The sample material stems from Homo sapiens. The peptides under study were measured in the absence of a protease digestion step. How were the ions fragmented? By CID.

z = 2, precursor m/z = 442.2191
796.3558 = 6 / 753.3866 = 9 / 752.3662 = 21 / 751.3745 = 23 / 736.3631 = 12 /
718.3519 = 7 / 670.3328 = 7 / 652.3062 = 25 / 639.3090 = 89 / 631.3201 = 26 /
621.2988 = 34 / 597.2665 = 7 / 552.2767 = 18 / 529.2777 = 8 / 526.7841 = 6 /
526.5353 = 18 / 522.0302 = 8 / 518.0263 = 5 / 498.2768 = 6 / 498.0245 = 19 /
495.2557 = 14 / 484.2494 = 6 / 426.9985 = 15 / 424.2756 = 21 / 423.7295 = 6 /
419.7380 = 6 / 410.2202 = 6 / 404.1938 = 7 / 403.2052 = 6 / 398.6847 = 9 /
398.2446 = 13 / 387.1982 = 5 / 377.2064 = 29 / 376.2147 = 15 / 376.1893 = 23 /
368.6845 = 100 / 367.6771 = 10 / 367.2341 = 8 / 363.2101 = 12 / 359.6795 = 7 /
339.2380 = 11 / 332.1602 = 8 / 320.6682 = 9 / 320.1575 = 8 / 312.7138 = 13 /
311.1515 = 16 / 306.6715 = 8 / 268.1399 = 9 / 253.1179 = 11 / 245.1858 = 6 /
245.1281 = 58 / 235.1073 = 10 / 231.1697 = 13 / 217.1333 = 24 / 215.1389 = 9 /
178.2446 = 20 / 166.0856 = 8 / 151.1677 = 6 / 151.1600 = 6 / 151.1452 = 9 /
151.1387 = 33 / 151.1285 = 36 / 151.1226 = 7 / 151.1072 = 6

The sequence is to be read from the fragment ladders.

The precursor appears at m/z 442.2191 with charge 2+; its neutral mass is 882.424 Da.

y ions in order from the C-terminus, measured from water plus a proton (19.018):
y1 166.0856: +147.0678 = F
y2 253.1179: +87.0323 = S
y? 495.2557: +242.1378 = a gap (could be E + L/I, or K + N, in either order)
y? 552.2767: +57.0210 = G
y? 639.3090: +87.0323 = S
y? 736.3631: +97.0541 = P
From the final y ion to the whole peptide (MH+): 147.07 = F

b-ion ladder, read starting at the N-terminus, from a single proton (1.007):
b2 245.1281: +244.1208 = a gap (could be F + P, or L/I + M, in either order)
b3 332.1602: +87.0321 = S
b? 631.3201: +299.1599 = a gap (could be L/I + W, in either order)
b? 718.3519: +87.0318 = S
Difference between MH+ less water and the last b ion: 147.07 = F

Result: FPSG<gap 242.1378>SF, incomplete where a mass is shown.

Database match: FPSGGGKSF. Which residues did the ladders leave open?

Gap 242.1378 -> GGK (242.138)
Its calculated mass is 882.424 Da, and the precursor gives 882.424.

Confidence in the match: very high, 99%
Marked peaks: 166.09 = y_1 | 217.13 = a_2 | 235.11 = y_2-H2O | 245.13 = b_2 | 253.12 = y_2 | 311.15 = y_7-H2O++ | 320.16 = y_7++ | 332.16 = b_3 | 359.68 = b_8++ | 368.68 = y_8++ | 484.25 = internal-PSGGGK | 495.26 = y_5 | 552.28 = y_6 | 621.30 = y_7-H2O | 631.32 = b_7 | 639.31 = y_7 | 718.35 = b_8 | 736.36 = y_8